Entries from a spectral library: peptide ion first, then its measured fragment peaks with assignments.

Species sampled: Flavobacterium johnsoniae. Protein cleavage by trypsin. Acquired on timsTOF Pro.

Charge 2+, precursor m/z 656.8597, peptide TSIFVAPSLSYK
219.148 | 16 = internal FV-CO
233.163 | 33 = internal IF-CO
247.144 | 22 = internal FV
256.157 | 16
261.161 | 44 = internal IF
274.167 | 15
284.160 | 217 = b3-H2O
302.171 | 104 = b3
318.165 | 24
330.174 | 15
347.693 | 14 = y6^2
348.188 | 46
360.224 | 46
367.197 | 18
369.205 | 14
383.225 | 24
385.214 | 20
397.208 | 88 = y3
399.200 | 16
401.241 | 19
417.213 | 27
421.245 | 84 = a4
429.252 | 24
431.234 | 50 = b4-H2O
435.224 | 33
447.264 | 17 = internal SIFV
449.240 | 140 = b4
456.244 | 14
457.250 | 20
468.262 | 24
470.243 | 14
488.258 | 21
500.287 | 19
502.287 | 52
504.284 | 13
510.294 | 33 = y4
512.286 | 30
520.304 | 88
530.291 | 91
548.303 | 97 = b5
573.342 | 18
583.305 | 25
591.327 | 33
597.323 | 54 = y5
601.324 | 95
619.328 | 52
620.339 | 11
676.365 | 42 = y6-H2O
694.378 | 793 = y6
702.388 | 16
718.375 | 14
747.404 | 46 = y7-H2O
765.415 | 1000 = y7
805.434 | 23
807.421 | 29
847.458 | 18 = y8-NH3
864.482 | 689 = y8
993.544 | 13 = y9-H2O
1011.552 | 689 = y9
1118.580 | 12
1124.646 | 151 = y10
1250.690 | 18
1276.697 | 12
1294.680 | 55
How sure: high

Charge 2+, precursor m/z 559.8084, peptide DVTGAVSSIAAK
268.133 | 34
288.206 | 28
302.127 | 42
327.147 | 51
341.196 | 51
355.161 | 120 = b4-H2O
373.173 | 89 = b4
384.197 | 43
398.204 | 42
402.268 | 47 = y4
416.215 | 76 = a5
418.118 | 29
426.200 | 105 = b5-H2O
430.250 | 50
444.208 | 183 = b5
471.291 | 35 = y5-H2O
473.222 | 41
474.295 | 47
489.305 | 77 = y5
495.212 | 30
497.252 | 43
514.227 | 34
515.277 | 78
523.270 | 29
525.267 | 95 = b6-H2O
542.291 | 74
543.229 | 59
550.801 | 67 = precursor-H2O^2
551.287 | 108
570.335 | 44
572.277 | 33
576.337 | 599 = y6
586.323 | 59
598.312 | 90
601.360 | 86
627.320 | 28
630.370 | 32
632.356 | 61
655.424 | 39
673.332 | 40
675.406 | 604 = y7
704.371 | 31
743.423 | 34
746.443 | 461 = y8
758.415 | 38
764.400 | 35
803.467 | 887 = y9
819.391 | 38
820.459 | 30
822.387 | 32
832.353 | 53
862.512 | 28
872.395 | 32
886.502 | 51 = y10-H2O
901.506 | 38
904.512 | 1000 = y10
917.458 | 108
947.473 | 31
959.558 | 100
1014.453 | 42
1023.594 | 40
1117.574 | 87
1119.549 | 940
1120.569 | 275
How sure: high